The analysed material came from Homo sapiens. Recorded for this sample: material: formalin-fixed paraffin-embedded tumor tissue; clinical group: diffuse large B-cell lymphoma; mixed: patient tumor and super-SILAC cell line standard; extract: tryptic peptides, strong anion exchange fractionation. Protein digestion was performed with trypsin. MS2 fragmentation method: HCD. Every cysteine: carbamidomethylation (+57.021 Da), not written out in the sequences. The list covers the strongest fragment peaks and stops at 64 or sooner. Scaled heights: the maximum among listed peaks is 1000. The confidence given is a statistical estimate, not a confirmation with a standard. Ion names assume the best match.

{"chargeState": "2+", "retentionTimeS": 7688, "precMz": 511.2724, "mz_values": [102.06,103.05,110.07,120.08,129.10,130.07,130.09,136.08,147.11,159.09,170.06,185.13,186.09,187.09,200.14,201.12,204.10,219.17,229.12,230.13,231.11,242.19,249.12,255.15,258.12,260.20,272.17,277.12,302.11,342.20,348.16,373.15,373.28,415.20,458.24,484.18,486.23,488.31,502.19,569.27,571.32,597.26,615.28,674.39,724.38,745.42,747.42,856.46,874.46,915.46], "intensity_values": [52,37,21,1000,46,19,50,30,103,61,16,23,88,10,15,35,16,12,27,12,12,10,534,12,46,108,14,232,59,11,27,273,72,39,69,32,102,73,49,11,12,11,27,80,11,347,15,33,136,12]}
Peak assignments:
y1 +K 147.11
y2 +I 260.20
y3 +I 373.28
y4 +N(+0.98) 488.31
y5 +W 674.39
y6 +A 745.42
y7 +E 874.46
b2 +FE 277.12
b3 +A 348.16
y1-H2O 129.10
y1-NH3 130.09
y2-H2O 242.19
y7-H2O 856.46
a2 249.12
int(N(+0.98)I-CO) 201.12
int(N(+0.98)I) 229.12
int(AW-CO) 230.13
int(AW) 258.12
int(WN(+0.98)) 302.11
int(N(+0.98)II) 342.20
int(AWN(+0.98)) 373.15
int(WN(+0.98)I) 415.20
int(AWN(+0.98)I) 486.23
int(EAWN(+0.98)) 502.19
imm E 102.06
imm F 120.08
imm W 159.09
Top candidate: FEAWN(+0.98)IIK, probability 99%
Calculated mass: 1020.5280 Da
Error: +2.2 ppm
Intensity explained: 87%
Bonds covered: 7 of 7
Species: Homo sapiens
Precursor neutral mass: 1020.530 Da
Order not fixed by the main ion series: none